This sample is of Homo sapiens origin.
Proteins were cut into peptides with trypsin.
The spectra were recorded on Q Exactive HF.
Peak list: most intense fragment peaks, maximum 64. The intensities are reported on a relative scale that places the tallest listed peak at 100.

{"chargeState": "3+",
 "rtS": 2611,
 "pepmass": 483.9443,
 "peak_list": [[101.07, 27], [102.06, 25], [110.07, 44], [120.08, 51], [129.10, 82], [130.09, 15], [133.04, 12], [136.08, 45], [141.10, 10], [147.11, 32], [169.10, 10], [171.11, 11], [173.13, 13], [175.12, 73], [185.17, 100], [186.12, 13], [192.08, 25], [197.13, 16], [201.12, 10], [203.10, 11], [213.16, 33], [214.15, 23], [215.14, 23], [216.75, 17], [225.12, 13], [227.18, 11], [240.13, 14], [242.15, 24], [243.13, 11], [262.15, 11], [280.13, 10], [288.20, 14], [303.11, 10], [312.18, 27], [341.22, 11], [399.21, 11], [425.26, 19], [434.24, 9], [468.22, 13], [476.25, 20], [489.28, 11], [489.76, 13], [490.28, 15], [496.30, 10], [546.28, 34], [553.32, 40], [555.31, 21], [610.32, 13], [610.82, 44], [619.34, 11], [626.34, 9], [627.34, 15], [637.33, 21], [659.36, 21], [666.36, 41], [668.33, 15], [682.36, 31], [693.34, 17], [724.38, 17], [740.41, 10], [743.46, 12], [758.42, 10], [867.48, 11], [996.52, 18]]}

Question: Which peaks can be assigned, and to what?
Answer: a2 at 185.17, y1 at 175.12, immonium H at 110.07, y10-NH3++ at 610.82, y5 at 553.32, b2 at 213.16, y6 at 682.36, y2 at 312.18, immonium Q at 101.07, immonium E at 102.06, internal-GAI at 242.15, y9++ at 555.31, y3 at 425.26, y8 at 996.52, y8-H2O++ at 489.76, y7 at 867.48, b3 at 341.22, y10++ at 619.34, y4 at 496.30, y7++ at 434.24

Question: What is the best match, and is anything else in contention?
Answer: VLQIEK(+57.02)EGAIHR
Confidence: 0.90
Lower-ranked matches: nothing close

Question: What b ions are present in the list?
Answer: b2 and b3.

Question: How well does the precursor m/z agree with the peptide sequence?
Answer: The expected m/z is 483.9439, making the error +0.8 ppm.